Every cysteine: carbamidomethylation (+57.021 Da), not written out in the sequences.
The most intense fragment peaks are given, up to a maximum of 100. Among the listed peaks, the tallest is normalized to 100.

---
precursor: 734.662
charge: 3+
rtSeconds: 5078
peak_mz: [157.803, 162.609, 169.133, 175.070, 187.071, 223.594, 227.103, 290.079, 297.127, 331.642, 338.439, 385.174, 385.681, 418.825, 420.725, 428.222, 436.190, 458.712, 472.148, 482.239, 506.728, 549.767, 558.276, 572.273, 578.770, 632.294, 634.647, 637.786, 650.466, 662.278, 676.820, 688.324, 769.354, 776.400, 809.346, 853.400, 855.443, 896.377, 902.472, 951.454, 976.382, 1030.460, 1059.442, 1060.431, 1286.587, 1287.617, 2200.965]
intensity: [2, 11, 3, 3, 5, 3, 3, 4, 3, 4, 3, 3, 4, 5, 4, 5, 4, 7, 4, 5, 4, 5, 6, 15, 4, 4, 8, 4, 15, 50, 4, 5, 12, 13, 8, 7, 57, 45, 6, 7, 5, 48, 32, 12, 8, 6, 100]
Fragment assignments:
436.190	y3
662.278	y5
331.642	y5++
809.346	y6
896.377	y7
1059.442	y8
1286.587	y10
223.594	b4++
632.294	b6
769.354	b7
385.174	b7++
458.712	b8++
1030.460	b9
572.273	b10++
506.728	b9-H2O++
688.324	b12-H2O++
175.070	a2
227.103	int(PE)
290.079	int(EC)
Leading candidate: DSDKSVHFNLYSFPECEK
Reliability: secure, 99%
Could also be: none close
Formula: C97H140N24O33S | Calculated monoisotopic mass: 2200.9735 Da | Bonds covered: 10 of 17 | Protein match: LOW QUALITY PROTEIN: microtubule-associated protein 1A-like (LOC113106275, A0A6P6PRR7) | Residues: 1444-1461 | Neutral mass: 2200.964 Da | Order not fixed by the main ion series: D1-K4, S5-V6, P14-E15, C16-K18

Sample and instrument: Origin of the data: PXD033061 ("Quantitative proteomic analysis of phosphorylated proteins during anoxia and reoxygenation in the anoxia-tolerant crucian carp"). In terms of species, the sample is from Carassius carassius. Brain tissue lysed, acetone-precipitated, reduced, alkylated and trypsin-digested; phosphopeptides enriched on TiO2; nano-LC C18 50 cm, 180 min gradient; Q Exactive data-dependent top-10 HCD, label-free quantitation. The sample: material: brain; extract: phosphopeptides (TiO2 enrichment). The enzyme used for digestion was trypsin. The instrument was Q Exactive.